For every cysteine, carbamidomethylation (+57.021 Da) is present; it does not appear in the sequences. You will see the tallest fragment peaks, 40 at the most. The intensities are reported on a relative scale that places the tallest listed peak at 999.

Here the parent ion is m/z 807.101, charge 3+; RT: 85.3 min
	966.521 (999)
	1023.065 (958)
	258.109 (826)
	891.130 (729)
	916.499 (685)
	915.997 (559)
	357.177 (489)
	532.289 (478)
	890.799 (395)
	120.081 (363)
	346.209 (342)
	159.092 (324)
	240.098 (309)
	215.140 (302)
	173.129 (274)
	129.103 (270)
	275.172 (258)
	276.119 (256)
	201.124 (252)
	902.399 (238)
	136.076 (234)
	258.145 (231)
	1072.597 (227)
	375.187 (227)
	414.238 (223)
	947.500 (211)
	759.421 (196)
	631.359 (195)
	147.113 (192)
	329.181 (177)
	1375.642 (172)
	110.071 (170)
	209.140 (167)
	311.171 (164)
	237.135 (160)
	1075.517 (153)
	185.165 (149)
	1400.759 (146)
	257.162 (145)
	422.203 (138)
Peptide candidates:
1. SSTVLTGLRPGVEYTVQVWAQK, 90%
PTMs: none
Elemental formula: C109H175N29O33
Matched intensity: 70%
Bond coverage: 10 of 21
Measured neutral mass: 2418.281 Da
Order not shown by the fragments: S1-T3, G7-L8, R9-Q17
Marked peaks: y1 +K at 147.113; y2 +Q at 275.172; y3 +A at 346.209; y4 +W at 532.289; y5 +V at 631.359; y16 2+ at 915.997; y17 2+ +T at 966.521; y18 2+ +L at 1023.065; y19 2+ +V at 1072.597; b3 +SST at 276.119; b4 +V at 375.187; b8 at 759.421; y1-H2O at 129.103; y2-H2O at 257.162; y2-NH3 at 258.145; y3-NH3 at 329.181; b3-H2O at 258.109; b4-H2O at 357.177; int. TV-CO at 173.129; int. TV at 201.124; int. LT at 215.140; imm(Y) at 136.076; imm(W) at 159.092; y16 2+ isotope at 916.499

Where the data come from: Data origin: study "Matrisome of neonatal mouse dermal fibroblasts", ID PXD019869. The sample was prepared from Mus musculus. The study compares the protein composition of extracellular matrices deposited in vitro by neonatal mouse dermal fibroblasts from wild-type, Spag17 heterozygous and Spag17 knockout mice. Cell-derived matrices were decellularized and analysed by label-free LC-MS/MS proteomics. The sample: material: extracellular matrix deposited by neonatal dermal fibroblasts; genotype: wild type; extract: decellularized matrix, urea solubilized, deglycosylated, Lys-C/trypsin digest. Proteins were proteolysed with trypsin. MS instrument: LTQ Orbitrap Velos.